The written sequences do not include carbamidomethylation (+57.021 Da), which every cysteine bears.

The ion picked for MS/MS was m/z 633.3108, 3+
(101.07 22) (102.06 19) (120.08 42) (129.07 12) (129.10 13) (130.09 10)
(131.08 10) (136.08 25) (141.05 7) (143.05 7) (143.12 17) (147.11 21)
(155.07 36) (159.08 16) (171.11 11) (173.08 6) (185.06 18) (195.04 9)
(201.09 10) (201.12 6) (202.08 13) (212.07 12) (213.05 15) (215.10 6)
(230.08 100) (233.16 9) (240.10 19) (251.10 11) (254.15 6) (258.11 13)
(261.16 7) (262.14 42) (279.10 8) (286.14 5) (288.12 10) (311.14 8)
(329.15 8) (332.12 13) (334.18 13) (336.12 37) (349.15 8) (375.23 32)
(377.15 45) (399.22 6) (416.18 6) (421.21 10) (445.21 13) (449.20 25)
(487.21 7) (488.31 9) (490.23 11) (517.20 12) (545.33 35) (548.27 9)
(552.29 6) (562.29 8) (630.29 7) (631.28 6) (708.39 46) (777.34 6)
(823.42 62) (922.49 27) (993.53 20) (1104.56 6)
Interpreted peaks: y_1 = 147.11, y_2 = 262.14, y_3 = 375.23, y_4 = 488.31, y_5 = 545.33, y_6 = 708.39, y_7 = 823.42, y_8 = 922.49, y_9 = 993.53, b_2 = 230.08, b_3 = 377.15, b_4 = 490.23, b_7 = 777.34, y_1-H2O = 129.10, y_1-NH3 = 130.09, y_10-NH3 = 1104.56, y_10-H2O^2 = 552.29, b_2-H2O = 212.07, b_2-NH3 = 213.05, b_6-H2O = 630.29, b_6-NH3 = 631.28, a_2 = 202.08, a_3 = 349.15, internal SA-CO = 131.08, internal AV-CO = 143.12, internal SA = 159.08, internal AV = 171.11, internal AE = 201.09, internal LS = 201.12, internal VD = 215.10, internal FL-CO = 233.16, internal EQ-H2O = 240.10, internal DY-CO = 251.10, internal EQ = 258.11, internal FL = 261.16, internal DY = 279.10, internal AVD = 286.14, internal SAE = 288.12, internal AEQ-H2O = 311.14, internal AEQ = 329.15, internal YGL = 334.18, internal DYG = 336.12, internal GLID = 399.22, internal SAEQ = 416.18, internal AVDY = 449.20, immonium Q = 101.07, immonium E = 102.06, immonium F = 120.08, immonium Y = 136.08
Leading candidate: DNFLSAEQAVDYGLIDK (prob. 0.99)
Elemental formula: C84H128N20O30
Theoretical neutral mass: 1896.9105 Da
Precursor mass error: +0.0 ppm
Intensity explained: 84%
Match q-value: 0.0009
Residues whose order the peaks leave open: D1-N2, S5-E7

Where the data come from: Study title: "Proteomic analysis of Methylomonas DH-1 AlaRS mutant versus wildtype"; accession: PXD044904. The analysed material came from Methylomonas sp. The study asks why a single-point mutation (L219M) in alanyl-tRNA synthetase raises lactate tolerance in the methanotroph Methylomonas sp. DH-1. Whole-cell proteomes of strains carrying wild-type AlaRS or AlaRS L219M were compared under normal growth and lactate stress. Recorded for this sample: strain: DH-1; material: cells; medium: nitrate mineral salts medium with 20% methane. enzyme=trypsin. Setup: Q Exactive Plus, HCD.